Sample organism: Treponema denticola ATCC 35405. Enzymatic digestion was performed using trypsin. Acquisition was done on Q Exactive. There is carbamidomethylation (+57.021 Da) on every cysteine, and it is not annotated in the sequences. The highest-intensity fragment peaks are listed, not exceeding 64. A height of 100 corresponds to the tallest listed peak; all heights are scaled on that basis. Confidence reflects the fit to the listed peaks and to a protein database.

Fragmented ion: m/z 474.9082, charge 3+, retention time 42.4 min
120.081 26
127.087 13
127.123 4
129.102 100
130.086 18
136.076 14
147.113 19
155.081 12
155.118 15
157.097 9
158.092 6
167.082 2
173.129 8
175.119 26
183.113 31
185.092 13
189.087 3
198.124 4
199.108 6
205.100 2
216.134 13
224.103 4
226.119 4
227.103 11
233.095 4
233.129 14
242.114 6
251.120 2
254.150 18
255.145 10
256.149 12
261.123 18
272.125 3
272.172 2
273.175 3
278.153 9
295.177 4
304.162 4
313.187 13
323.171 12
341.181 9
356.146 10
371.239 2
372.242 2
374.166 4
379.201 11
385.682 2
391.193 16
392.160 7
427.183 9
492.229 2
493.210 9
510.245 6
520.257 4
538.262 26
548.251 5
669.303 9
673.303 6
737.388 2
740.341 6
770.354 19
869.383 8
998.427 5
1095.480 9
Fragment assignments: {"y1-18": 129.102, "y1-17": 130.086, "Y immonium": 136.076, "y1": 147.113, "a2": 155.118, "b2": 183.113, "b3": 254.150, "y2-17": 261.123, "int. SPS": 272.125, "y2": 278.153, "a4": 313.187, "b4-18": 323.171, "b4": 341.181, "y3": 379.201, "y6^2": 385.682, "y4-18": 492.229, "y4-17": 493.210, "y4": 510.245, "int. KPYM": 520.257, "y5": 673.303, "y6": 770.354}
Putative IDs:
- [+26.0157]-VGASPSKPYMTMK, good, 90%
Modified residues: an acetaldehyde adduct on the N-terminus
Precursor mass error: -1.3 ppm
Bonds covered: 9 of 12
Species: Treponema denticola
Neutral mass: 1421.703 Da
Order taken from the database: V1-G2, P5-K7